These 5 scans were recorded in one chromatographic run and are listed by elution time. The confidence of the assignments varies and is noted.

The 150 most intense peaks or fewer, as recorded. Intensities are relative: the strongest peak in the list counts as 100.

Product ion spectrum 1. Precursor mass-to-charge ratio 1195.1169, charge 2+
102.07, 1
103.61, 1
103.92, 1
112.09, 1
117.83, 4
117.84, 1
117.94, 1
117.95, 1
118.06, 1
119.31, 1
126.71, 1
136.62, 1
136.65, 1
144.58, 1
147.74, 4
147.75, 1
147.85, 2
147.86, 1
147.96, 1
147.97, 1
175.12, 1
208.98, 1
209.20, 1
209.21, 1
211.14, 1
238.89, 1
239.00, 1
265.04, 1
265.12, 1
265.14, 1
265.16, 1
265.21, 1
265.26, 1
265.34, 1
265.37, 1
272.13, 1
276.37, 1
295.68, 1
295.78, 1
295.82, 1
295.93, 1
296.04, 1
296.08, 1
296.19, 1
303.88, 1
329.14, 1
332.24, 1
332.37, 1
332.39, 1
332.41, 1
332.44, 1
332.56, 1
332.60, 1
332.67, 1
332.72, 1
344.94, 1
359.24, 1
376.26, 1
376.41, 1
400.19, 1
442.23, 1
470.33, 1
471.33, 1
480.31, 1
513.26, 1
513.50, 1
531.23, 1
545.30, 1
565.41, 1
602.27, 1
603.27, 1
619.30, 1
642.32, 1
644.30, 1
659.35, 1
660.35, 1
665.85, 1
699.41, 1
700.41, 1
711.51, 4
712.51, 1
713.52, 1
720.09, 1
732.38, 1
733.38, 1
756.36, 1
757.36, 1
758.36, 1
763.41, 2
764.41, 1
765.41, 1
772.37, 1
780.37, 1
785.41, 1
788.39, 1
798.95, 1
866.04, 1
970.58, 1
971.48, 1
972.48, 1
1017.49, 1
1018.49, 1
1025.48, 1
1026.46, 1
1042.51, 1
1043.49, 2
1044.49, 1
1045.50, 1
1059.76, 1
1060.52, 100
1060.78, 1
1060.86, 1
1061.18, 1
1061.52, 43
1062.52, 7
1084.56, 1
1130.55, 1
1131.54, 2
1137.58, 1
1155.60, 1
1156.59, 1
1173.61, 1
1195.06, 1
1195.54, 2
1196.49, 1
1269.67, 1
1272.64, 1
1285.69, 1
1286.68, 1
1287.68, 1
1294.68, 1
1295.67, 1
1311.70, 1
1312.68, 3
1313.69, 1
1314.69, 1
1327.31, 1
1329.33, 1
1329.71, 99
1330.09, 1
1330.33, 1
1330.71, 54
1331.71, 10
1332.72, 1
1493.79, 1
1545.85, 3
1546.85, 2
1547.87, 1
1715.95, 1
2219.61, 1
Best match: none found

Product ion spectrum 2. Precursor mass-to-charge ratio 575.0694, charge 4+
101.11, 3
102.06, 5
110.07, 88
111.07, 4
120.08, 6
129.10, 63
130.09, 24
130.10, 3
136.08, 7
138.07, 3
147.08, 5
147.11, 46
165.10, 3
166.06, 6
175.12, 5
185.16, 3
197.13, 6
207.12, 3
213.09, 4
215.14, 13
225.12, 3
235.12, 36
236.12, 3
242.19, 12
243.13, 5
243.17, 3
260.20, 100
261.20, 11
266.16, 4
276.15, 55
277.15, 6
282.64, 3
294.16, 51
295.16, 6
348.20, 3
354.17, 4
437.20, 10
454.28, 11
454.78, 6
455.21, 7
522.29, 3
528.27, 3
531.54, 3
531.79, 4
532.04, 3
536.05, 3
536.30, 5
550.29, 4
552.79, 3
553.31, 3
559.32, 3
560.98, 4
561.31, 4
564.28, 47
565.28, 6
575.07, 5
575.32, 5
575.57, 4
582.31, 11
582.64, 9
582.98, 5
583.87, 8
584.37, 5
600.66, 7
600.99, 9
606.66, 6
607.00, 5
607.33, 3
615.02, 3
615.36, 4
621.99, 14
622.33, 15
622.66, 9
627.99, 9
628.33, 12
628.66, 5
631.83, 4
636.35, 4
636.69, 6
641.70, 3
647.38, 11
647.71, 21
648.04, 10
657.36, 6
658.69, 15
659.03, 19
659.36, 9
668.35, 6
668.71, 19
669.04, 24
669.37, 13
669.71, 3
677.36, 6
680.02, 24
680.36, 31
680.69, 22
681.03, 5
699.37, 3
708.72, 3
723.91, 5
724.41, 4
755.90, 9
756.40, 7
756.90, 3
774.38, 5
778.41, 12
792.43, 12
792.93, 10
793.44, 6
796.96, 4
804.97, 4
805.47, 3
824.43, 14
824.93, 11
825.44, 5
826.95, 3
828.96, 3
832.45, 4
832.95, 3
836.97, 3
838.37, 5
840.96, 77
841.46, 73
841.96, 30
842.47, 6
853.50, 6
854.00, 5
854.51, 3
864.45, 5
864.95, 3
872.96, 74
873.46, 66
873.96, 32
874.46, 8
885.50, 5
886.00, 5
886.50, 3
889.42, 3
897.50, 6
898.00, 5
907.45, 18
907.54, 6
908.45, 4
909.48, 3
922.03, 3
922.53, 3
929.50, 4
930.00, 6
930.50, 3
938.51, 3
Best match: GVHPHIVEM(+15.99)DRRPGIIVDLK (prob. 0.90)
Labelled peaks: 101.11 (K immonium), 102.06 (E immonium), 110.07 (H immonium), 111.07 (H immonium iso1), 129.10 (a(2)), 130.09 (y(1)-NH3), 130.10 (a(2) iso1), 147.11 (y(1)), 207.12 (int. HP-CO), 235.12 (int. HP), 236.12 (int. HP iso1), 242.19 (y(2)-H2O), 243.17 (y(2)-NH3), 260.20 (y(2)), 261.20 (y(2) iso1), 266.16 (a(3)), 276.15 (b(3)-H2O), 277.15 (b(3)-H2O iso1), 294.16 (b(3)), 295.16 (b(3) iso1), 348.20 (int. PHI), 528.27 (b(5)), 536.05 (y(18)⁴⁺), 536.30 (y(18)⁴⁺ iso1), 575.07 (prec⁴⁺), 575.32 (prec⁴⁺ iso1), 575.57 (prec⁴⁺ iso2), 583.87 (y(10)²⁺), 584.37 (y(10)²⁺ iso1), 636.35 (y(16)³⁺), 636.69 (y(16)³⁺ iso1), 668.71 (y(17)³⁺), 669.04 (y(17)³⁺ iso1), 669.37 (y(17)³⁺ iso2), 669.71 (y(17)³⁺ iso3), 680.02 (b(18)³⁺), 680.36 (b(18)³⁺ iso1), 680.69 (b(18)³⁺ iso2), 681.03 (b(18)³⁺ iso3), 796.96 (y(14)-CH4SO²⁺), 828.96 (y(14)²⁺), 853.50 (y(15)-CH4SO²⁺), 854.00 (y(15)-CH4SO²⁺ iso1), 854.51 (y(15)-CH4SO²⁺ iso2), 885.50 (y(15)²⁺), 886.00 (y(15)²⁺ iso1), 886.50 (y(15)²⁺ iso2)

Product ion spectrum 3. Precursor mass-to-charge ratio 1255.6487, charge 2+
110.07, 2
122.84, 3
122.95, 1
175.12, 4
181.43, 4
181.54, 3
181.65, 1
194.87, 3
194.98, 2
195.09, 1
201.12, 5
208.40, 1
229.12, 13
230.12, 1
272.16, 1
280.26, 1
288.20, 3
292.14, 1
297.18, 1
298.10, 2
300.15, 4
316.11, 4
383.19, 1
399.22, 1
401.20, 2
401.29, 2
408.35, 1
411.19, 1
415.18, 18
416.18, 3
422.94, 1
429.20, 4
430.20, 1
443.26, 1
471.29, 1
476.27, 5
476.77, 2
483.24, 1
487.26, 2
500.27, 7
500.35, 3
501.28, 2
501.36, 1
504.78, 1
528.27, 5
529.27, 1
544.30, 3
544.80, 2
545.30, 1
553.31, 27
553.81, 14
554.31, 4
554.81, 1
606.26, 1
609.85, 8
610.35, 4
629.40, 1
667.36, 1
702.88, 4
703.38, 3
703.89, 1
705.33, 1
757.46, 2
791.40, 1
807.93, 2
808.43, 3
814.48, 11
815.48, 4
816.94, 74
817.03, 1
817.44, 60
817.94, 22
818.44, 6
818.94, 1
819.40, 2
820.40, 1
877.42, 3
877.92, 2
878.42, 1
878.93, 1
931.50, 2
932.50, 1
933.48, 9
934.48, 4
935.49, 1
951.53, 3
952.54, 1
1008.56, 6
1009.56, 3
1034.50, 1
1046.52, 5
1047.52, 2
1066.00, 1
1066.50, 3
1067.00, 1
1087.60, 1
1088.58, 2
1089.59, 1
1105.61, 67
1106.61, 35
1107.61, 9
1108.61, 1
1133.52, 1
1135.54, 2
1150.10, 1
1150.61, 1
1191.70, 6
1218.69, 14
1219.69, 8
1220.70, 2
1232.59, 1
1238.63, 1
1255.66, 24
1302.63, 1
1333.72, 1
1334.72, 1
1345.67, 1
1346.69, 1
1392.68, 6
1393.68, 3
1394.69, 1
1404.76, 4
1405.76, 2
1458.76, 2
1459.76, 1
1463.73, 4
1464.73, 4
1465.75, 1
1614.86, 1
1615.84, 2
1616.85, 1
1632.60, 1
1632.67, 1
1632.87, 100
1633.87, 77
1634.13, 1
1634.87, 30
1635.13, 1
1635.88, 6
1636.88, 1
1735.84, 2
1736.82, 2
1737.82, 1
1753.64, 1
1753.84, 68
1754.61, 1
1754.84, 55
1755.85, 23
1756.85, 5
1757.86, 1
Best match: none found

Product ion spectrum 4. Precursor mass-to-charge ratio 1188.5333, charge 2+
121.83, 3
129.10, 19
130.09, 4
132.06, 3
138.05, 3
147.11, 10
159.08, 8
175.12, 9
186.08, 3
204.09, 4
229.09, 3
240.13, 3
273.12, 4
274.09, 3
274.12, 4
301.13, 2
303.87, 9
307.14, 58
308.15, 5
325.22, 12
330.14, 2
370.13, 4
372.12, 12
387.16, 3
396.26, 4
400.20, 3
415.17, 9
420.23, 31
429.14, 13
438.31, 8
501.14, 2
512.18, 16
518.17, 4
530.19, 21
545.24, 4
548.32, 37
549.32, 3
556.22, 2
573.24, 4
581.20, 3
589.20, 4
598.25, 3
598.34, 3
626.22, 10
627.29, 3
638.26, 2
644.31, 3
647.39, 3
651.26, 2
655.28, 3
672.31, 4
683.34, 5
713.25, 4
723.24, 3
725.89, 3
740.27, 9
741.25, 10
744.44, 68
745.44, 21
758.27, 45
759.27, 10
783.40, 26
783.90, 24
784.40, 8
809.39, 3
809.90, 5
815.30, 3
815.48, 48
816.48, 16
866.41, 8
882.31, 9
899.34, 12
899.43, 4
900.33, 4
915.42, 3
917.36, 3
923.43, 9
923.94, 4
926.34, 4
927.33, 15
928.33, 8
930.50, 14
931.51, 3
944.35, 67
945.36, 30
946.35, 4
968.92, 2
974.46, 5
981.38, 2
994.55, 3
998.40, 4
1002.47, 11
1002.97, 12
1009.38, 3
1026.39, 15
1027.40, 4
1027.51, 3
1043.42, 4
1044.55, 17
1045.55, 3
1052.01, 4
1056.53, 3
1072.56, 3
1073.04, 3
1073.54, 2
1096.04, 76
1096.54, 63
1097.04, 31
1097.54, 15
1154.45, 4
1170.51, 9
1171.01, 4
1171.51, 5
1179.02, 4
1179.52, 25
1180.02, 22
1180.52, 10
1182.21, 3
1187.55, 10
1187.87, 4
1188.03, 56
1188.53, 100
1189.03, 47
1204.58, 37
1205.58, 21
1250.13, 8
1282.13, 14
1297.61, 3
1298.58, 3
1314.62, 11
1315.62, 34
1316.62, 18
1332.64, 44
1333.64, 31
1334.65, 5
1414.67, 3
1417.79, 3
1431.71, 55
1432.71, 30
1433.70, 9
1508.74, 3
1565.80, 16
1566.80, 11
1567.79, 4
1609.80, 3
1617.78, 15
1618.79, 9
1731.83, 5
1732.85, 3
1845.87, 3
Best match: unknown

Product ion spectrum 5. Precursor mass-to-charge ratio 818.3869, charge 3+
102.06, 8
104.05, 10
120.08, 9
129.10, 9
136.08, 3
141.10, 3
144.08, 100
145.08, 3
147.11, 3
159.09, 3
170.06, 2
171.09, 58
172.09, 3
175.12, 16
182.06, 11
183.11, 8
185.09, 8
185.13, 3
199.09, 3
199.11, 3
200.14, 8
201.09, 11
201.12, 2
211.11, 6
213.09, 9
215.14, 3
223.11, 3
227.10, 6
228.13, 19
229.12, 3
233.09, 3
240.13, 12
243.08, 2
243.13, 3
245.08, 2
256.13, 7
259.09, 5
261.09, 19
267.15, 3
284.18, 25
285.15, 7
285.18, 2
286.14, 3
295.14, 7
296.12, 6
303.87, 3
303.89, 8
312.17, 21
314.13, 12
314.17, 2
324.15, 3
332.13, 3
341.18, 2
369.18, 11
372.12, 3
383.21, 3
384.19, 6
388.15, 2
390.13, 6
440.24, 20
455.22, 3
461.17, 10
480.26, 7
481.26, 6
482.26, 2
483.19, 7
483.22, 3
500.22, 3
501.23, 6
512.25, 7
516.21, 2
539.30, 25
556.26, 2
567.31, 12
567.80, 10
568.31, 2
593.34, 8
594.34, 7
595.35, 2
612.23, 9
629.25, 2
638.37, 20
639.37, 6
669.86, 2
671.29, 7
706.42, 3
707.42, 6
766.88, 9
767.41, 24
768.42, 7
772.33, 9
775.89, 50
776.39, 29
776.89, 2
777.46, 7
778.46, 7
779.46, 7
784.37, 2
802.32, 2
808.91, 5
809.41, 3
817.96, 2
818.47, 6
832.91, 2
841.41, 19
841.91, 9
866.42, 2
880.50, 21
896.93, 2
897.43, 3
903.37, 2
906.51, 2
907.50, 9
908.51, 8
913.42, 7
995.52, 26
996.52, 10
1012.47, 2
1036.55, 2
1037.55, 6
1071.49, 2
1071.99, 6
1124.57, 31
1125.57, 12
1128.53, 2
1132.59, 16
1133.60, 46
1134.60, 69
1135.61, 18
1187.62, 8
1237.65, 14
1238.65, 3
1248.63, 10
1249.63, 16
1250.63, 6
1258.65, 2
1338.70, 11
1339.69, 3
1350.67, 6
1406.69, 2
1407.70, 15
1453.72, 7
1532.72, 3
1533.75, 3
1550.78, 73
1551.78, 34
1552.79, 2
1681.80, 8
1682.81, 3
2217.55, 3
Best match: not identified
A peptide near this m/z would explain some peaks: LNGTDPEEAILSAFR (2+, m/z 816.92): 175.12 (y(1)), 228.13 (b(2)), 285.15 (b(3)), 480.26 (y(4)), 501.23 (b(5)), 593.34 (y(5)), 706.42 (y(6)), 777.46 (y(7)), 906.51 (y(8))

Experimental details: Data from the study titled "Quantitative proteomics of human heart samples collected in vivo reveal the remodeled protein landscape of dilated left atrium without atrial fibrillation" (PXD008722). The biological source of the sample is Homo sapiens. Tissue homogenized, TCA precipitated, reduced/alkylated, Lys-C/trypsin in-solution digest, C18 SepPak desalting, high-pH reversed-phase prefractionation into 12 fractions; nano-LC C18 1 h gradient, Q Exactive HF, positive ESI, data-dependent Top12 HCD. Experimental condition: material: right atrium biopsy; clinical group: mitral valve regurgitation; fraction: 2. Digestion: trypsin. Spectra were acquired by HCD fragmentation.